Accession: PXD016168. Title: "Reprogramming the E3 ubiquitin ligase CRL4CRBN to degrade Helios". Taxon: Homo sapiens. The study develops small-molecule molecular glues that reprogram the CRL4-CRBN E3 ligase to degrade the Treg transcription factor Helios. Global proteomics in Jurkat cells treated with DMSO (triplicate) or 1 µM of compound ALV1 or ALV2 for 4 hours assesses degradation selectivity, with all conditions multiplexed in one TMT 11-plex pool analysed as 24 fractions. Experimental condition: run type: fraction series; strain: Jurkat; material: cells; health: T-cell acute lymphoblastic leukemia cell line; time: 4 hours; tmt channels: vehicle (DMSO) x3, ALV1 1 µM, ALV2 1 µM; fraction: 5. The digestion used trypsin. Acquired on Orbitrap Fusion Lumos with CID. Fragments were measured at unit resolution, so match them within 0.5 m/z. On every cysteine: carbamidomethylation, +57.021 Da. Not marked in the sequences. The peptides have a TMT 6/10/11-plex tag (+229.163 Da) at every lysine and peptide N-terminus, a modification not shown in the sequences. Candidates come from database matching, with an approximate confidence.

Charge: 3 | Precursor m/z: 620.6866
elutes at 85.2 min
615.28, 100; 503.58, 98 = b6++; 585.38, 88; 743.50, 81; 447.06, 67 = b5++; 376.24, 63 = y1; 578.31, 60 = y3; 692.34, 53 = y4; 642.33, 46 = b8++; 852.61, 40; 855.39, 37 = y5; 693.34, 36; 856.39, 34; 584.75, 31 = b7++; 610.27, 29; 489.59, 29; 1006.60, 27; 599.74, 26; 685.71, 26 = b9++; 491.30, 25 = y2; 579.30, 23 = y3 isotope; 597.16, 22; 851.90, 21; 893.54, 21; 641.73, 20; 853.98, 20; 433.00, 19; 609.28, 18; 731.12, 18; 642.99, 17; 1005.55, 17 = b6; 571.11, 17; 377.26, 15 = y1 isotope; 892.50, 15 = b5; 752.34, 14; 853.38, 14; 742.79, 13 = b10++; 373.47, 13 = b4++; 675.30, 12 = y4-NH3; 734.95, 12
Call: RPYVFIYNSDK - 99%
PTMs: only the fixed ones; Formula: C82[13C]8H136N18[15N]2O22; Calculated monoisotopic mass: 1859.0347 Da; Error: +1.7 ppm; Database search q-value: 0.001; Protein match: Kinesin-like protein KIF1B (KIF1B, O60333); Species: Homo sapiens; Order taken from the database: R1-V4